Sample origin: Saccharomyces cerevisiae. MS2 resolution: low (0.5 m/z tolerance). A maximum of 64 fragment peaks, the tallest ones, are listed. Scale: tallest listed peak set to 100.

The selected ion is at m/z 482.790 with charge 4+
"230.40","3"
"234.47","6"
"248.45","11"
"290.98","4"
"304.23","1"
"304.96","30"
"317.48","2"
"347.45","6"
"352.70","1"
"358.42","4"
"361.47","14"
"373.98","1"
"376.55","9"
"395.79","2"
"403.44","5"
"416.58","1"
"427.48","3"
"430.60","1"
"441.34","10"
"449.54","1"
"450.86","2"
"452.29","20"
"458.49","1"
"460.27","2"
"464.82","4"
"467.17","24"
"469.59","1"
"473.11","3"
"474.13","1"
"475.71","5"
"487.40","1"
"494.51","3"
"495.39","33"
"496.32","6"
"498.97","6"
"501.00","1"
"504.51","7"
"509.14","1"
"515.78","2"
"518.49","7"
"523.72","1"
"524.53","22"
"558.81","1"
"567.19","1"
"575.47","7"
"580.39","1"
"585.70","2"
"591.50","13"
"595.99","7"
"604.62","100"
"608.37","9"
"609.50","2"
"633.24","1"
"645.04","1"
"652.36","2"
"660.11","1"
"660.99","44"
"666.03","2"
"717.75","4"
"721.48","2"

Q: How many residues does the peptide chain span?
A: The peptide is 11 residues long.

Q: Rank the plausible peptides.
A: {"[TMT6plex]-AGHLLC[Carbamidomethyl]DK[TMT6plex]AQK[TMT6plex]": "99%"}

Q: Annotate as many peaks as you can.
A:
248.45,b3^2
304.96,b4^2
361.47,b5^2
376.55,y1
441.34,b6^2 or y7^3
452.29,b8^3
495.39,b3
496.32,b3 iso1
498.97,b7^2
504.51,y2
524.53,y5^2 or y9^3
575.47,y3
604.62,y6^2
608.37,b4
609.50,b4 iso1
660.99,y7^2
717.75,y8^2

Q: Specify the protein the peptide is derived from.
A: Proteasome subunit alpha type-6 (PRE5, P40302), residues 108 to 118.

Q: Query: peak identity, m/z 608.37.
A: Peak m/z 608.37 -> b4: the first 4 residues (AGHL), charge 1+.

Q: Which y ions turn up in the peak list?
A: y1, y2, y3, y6, y7 and y8.